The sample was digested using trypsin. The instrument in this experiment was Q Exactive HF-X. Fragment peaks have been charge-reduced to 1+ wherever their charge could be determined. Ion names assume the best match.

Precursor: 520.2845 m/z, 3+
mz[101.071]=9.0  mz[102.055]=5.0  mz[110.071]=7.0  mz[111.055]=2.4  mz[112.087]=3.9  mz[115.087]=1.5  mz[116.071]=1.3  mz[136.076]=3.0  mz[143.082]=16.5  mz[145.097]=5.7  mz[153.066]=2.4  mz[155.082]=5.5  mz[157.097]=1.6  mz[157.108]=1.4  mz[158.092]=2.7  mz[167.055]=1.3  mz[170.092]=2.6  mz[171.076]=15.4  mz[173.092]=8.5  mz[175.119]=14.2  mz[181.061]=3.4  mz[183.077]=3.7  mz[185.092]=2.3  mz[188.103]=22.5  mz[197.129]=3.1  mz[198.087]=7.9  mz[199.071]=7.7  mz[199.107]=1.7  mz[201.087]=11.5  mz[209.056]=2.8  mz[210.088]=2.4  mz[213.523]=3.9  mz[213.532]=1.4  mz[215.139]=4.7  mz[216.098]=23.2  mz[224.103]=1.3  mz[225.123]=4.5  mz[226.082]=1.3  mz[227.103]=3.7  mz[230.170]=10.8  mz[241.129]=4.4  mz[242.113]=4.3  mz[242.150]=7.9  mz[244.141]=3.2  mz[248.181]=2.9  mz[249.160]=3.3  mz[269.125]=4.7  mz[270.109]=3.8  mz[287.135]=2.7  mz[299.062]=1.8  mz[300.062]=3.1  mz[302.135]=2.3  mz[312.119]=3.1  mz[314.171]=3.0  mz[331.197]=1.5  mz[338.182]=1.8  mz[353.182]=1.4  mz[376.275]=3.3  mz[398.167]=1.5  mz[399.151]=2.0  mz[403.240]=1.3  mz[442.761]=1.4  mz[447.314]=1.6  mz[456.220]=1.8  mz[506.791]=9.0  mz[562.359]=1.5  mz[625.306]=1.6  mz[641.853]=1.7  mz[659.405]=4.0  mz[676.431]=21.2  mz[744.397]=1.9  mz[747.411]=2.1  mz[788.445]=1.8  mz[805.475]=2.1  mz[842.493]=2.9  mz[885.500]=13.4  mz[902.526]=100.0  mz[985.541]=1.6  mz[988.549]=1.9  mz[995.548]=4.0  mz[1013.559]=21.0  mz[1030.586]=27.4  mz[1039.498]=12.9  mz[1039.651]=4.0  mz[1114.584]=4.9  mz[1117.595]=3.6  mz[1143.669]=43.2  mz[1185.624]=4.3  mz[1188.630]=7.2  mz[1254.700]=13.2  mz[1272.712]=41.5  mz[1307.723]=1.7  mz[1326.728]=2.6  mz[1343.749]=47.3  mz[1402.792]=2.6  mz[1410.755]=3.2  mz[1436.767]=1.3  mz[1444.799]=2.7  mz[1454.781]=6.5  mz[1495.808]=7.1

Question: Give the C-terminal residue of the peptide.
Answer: R, that is, arginine.

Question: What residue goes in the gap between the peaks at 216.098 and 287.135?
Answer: A difference of 71.037 is observed; it matches alanine (A), residue mass 71.037.

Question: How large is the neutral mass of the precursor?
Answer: M = (m/z − 1.00728) × 3 = 1557.832 Da.

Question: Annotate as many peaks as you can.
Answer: imm Q (101.071), imm E (102.055), imm R-17 (112.087), int TA-28 (145.097), int TA-18 (155.082), y1-18 (157.108), y1-17 (158.092), int TA (173.092), y1 (175.119), int AE-18 (183.077), a2 (188.103), b2-18 (198.087), b2-17 (199.071), int PE-28 (199.107), int AE (201.087), b2 (216.098), int PE (227.103), whole tag (230.170), int LQ (242.150), b3-18 (269.125), b3-17 (270.109), b3 (287.135), int TAE (302.135), int AEL (314.171), b4-18 (398.167), b4-17 (399.151), y5^2 (403.240), y6-18^2 (442.761), y7-18^2 (506.791), y4-17 (659.405), y4 (676.431), y5-17 (788.445), y5 (805.475), y6-17 (885.500), y6 (902.526), y7-17 (1013.559), y7 (1030.586), y8 (1143.669), y9-18 (1254.700), y9 (1272.712), y10-17 (1326.728), y10 (1343.749), y11 (1444.799)

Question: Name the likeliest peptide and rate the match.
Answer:
  NTAELQPESGK[TMT6plex]R 0.99

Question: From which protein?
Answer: Protein phosphatase 1G (PPM1G, O15355), residues 509 to 520.

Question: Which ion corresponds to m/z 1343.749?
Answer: It is y10 at m/z 1343.749: the last 10 residues (AELQPESGKR), charge 1+.

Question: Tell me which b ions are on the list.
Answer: b2 and b3.

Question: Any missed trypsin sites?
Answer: 1 missed: after K11.